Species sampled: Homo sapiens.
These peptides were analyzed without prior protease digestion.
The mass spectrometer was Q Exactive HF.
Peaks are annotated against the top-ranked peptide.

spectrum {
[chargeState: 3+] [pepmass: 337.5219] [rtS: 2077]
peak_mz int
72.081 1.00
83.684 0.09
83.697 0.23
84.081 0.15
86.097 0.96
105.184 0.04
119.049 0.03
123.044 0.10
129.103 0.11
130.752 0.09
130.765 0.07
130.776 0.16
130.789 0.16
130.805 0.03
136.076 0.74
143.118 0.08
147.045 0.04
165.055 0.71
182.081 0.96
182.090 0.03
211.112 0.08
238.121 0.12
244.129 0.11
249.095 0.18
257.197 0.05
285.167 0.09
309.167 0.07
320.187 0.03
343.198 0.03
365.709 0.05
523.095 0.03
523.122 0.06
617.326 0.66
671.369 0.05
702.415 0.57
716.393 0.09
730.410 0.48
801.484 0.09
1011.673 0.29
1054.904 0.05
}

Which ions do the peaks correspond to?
[(182.081, "y1"), (257.197, "b2"), (129.103, "b2²⁺"), (617.326, "b6"), (309.167, "b6²⁺"), (730.410, "b7"), (365.709, "b7²⁺"), (702.415, "a7"), (72.081, "Imm-V"), (84.081, "Imm-K-NH3"), (86.097, "Imm-L/I"), (136.076, "Imm-Y")]

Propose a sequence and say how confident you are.
KKSSGEIVY (99%)

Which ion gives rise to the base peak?
m/z: 72.081 | Ion: Imm-V | Description: the immonium ion of valine